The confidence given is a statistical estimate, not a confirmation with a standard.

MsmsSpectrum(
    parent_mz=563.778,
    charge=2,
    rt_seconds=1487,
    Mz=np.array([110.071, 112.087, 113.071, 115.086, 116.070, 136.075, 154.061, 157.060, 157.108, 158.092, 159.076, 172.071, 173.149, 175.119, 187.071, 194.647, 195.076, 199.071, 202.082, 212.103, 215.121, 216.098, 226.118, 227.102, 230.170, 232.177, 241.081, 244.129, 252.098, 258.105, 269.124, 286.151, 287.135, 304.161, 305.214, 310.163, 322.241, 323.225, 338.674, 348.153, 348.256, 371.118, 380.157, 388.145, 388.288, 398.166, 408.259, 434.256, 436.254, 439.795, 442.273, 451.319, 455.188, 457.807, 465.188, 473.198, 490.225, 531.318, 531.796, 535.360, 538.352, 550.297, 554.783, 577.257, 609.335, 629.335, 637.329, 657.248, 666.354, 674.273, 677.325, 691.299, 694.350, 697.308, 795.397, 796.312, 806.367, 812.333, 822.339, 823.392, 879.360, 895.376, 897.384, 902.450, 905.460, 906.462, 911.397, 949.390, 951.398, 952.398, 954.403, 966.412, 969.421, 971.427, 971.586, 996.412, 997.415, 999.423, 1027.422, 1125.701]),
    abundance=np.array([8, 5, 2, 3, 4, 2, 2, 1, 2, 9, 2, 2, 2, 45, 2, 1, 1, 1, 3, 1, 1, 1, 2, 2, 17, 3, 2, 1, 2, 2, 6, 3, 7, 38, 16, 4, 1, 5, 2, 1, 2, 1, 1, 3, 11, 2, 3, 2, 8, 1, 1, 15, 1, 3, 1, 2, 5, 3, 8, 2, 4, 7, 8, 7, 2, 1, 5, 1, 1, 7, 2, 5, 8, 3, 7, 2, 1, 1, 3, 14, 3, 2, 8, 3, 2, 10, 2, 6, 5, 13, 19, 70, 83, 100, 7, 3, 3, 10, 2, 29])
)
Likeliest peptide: [TMTpro]-MNSGEER, probability 0.99
Modified residues: a TMTpro tag on the N-terminus; Calculated mass: 1125.5409 Da; Share of listed intensity explained: 28%; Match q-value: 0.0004; Protein match: Serine/threonine-protein kinase Nek1 (Nek1, P51954); Residues: 349-355; Measured neutral mass: 1125.541 Da; Order not shown by the fragments: none
Interpreted peaks: Imm-R-17 112.087, y1-18 157.108, y1-17 158.092, y1 175.119, y2-18 286.151, y2-17 287.135, y2 304.161, tag ion 305.214, internal-NSGE 388.145, a1 408.259, b1 436.254, y4-17 473.198, y4 490.225, b2 550.297, y5 577.257, a3 609.335, b3 637.329, a4 666.354, y6-17 674.273, b4-17 677.325, y6 691.299, b4 694.350, a5 795.397, b5-17 806.367, b5 823.392

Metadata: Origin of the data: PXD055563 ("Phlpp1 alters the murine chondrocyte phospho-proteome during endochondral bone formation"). The sample was taken from Mus musculus. Sample conditions: material: chondrocytes; extract: total protein (unenriched); fraction: 03. Digestion: trypsin. The data come from Orbitrap Fusion Lumos.